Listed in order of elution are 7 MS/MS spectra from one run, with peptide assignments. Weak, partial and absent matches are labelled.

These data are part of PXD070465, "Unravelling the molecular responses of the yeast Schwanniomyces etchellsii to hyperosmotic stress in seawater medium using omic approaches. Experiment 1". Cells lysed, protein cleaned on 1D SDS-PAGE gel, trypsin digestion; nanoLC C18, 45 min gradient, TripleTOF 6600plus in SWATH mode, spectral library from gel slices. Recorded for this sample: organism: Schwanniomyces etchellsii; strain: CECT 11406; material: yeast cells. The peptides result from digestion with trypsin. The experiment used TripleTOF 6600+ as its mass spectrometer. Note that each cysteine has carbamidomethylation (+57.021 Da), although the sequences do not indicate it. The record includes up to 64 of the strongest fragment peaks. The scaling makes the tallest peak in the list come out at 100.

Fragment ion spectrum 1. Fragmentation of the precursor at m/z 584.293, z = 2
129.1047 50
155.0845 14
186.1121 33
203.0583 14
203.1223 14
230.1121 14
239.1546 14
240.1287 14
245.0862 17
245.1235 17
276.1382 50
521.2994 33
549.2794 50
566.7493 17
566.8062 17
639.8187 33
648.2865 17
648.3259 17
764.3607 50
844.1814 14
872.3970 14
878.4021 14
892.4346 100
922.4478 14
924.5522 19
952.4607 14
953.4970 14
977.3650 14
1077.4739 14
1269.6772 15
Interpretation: no confident match

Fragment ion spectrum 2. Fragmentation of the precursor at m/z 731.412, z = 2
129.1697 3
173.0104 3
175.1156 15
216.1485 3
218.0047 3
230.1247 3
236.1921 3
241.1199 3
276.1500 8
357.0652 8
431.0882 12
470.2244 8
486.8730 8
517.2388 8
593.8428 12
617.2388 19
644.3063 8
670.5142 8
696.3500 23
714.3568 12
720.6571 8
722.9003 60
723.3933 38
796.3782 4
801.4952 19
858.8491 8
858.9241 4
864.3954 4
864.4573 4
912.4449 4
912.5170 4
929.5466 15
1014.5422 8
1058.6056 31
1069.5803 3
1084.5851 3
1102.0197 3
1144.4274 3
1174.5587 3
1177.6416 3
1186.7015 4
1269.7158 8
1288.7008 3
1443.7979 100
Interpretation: QFKEQGISIAGKR, 0.90
Monoisotopic mass: 1460.8100 Da
Share of listed intensity explained: 36%
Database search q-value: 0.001
Order taken from the database: Q1-F2, G6-K12
Labelled peaks:
ion	m/z
y1 +R	175.12
y8	801.50
y9 +Q	929.55
y10 +E	1058.61
y11 +K	1186.70
y11(2+)	593.84
y9-17	912.52
b5-17	644.31
b9-17	1014.54
b10-18	1084.59
b12-18	1269.72
prec-17(2+)	722.90

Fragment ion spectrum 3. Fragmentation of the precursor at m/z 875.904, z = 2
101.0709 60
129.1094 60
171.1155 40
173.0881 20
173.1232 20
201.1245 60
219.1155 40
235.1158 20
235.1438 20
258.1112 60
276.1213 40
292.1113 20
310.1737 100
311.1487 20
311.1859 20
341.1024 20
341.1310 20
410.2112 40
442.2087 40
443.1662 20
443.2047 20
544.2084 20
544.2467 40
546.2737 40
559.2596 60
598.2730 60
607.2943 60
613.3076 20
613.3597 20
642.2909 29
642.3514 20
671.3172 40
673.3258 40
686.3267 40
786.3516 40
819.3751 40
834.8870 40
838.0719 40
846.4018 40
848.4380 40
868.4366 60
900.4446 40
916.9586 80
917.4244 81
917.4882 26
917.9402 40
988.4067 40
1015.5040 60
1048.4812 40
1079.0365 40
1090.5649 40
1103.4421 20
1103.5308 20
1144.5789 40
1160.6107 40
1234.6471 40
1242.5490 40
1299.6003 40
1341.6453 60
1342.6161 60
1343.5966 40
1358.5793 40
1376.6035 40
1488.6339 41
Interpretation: AFAVADDQVMEQAVQE, 0.45
Labelled peaks:
ion	m/z
y2 +QE	276.12
b2 +AF	219.12
b9	917.42
b10 +M	1048.48
b13 +EQA	1376.60
y2-18	258.11
b13-18	1358.58
Imm-Q	101.07

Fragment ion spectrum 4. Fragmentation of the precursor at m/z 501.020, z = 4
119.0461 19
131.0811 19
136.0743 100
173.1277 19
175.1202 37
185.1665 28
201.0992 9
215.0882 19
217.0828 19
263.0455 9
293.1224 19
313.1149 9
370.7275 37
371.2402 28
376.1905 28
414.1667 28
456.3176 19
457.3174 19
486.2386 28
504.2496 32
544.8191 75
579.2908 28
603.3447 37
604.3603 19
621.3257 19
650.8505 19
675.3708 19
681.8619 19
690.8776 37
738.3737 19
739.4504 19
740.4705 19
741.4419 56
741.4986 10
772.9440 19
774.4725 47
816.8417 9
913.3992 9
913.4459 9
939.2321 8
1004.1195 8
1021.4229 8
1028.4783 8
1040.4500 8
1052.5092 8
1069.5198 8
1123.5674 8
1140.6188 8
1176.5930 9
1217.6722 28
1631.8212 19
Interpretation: ASLVSYYESGGIVLHLHR, 0.70
Labelled peaks:
ion	m/z
y1 +R	175.12
y6	774.47
y10(2+)	544.82
y11 +E	1217.67
y12(2+) +Y	690.88
b6	621.33
b8 +YE	913.45
y12-18(2+)	681.86
a2	131.08
internal-SYY	414.17
Imm-Y	136.07

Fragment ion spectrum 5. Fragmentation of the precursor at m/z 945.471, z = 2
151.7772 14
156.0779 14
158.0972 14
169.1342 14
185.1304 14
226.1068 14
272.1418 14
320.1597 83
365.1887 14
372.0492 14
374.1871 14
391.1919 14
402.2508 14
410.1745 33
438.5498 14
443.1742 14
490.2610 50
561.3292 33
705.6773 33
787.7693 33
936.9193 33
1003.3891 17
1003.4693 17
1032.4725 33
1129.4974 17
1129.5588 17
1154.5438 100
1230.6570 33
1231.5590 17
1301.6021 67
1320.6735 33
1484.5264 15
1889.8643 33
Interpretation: GVYVAVFGASEYASSINR, 0.85
Monoisotopic mass: 1888.9319 Da
Share of listed intensity explained: 35%
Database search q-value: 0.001
Order taken from the database: G1-Y3, V4-A5, G8-S15, I16-R18
Labelled peaks:
ion	m/z
y3 +INR	402.25
y11	1154.54
y12 +F	1301.60
b3 +GVY	320.16
b5 +VA	490.26

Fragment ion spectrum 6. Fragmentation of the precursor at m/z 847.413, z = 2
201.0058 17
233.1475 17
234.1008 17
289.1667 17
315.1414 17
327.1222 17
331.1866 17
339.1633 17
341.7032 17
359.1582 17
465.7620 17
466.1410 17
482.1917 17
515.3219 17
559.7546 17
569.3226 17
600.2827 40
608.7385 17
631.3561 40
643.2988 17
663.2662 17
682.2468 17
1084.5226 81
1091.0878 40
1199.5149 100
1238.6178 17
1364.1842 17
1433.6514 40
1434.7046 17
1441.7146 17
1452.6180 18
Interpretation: IFSFDPNDQDLLNR, 0.80
Labelled peaks:
ion	m/z
y2 +NR	289.17
y4 +LL	515.32
y9	1084.52
y10(2+) +D	600.28
y12 +SF	1433.65

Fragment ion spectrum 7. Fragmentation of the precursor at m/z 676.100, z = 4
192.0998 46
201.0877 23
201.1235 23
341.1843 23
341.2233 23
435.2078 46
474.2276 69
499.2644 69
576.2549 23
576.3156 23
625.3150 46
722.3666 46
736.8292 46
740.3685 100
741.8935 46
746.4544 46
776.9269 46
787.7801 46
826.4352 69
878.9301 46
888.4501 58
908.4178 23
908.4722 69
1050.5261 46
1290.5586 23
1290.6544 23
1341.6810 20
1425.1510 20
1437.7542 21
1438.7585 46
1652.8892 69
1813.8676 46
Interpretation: unidentified